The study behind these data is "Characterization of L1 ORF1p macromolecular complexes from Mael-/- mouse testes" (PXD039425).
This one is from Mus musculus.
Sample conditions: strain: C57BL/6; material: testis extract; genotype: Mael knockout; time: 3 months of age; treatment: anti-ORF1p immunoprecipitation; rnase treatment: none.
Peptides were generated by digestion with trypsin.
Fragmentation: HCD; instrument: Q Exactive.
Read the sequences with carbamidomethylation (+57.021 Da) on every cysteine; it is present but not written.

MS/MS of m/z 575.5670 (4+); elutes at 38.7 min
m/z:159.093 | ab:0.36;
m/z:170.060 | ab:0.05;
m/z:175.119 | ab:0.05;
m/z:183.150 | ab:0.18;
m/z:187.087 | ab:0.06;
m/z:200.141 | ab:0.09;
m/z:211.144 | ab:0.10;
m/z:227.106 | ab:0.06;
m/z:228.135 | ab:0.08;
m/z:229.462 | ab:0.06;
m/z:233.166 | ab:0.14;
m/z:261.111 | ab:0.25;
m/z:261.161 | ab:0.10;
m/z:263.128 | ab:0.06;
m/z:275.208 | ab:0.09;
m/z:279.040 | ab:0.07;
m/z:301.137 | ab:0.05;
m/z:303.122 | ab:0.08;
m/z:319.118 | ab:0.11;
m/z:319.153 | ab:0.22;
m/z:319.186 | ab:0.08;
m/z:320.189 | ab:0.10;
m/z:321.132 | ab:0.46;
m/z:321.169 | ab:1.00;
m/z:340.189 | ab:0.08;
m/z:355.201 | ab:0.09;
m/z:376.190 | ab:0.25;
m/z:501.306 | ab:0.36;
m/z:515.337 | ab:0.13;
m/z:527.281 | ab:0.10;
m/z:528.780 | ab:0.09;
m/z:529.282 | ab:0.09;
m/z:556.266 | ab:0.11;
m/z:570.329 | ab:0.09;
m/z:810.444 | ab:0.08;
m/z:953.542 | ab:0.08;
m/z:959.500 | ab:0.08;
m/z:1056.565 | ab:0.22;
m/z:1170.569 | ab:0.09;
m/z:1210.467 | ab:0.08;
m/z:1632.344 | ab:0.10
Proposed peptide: AKAEGLWNLFLPLETDPEKK - good
Modified residues: none | Chemical formula: C107H167N25O31 | Theoretical neutral mass: 2298.2260 Da | Error: +5.6 ppm | Explained intensity: 29%
Identified fragments: 501.306 -> y4, 159.093 -> imm. W, 1056.565 -> y9, 556.266 -> int PLETD, 570.329 -> b6, 275.208 -> y2, 529.282 -> y9^2+ 13C, 355.201 -> int PEK, 528.780 -> y9^2+, 200.141 -> b2, 959.500 -> y8, 340.189 -> int PLE